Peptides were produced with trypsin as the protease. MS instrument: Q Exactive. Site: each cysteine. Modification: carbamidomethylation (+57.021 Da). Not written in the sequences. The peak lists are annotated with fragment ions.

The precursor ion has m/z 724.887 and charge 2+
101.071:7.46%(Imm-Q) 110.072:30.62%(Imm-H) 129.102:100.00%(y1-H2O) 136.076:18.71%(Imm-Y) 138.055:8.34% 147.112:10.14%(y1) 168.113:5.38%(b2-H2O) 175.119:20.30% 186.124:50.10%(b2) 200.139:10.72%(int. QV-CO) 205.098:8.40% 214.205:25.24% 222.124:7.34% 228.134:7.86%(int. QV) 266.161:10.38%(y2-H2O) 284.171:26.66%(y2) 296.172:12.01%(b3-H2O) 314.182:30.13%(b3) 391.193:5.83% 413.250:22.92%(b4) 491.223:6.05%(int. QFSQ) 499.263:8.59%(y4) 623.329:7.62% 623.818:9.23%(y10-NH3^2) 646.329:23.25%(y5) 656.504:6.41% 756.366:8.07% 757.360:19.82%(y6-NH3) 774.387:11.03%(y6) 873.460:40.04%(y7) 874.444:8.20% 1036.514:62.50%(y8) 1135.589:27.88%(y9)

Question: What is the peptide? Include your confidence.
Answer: GKQVYVQFSQHK (confidence 99%)

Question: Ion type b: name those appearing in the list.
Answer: b2, b3 and b4.

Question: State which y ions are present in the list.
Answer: y1, y2, y4, y5, y6, y7, y8 and y9.

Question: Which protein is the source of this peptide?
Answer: RRM domain-containing protein (DPMN_081978, A0A9D4BIB9), residues 183 to 194 (other genes whose proteins hold it: 1).

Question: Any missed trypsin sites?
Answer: 1, located after K2.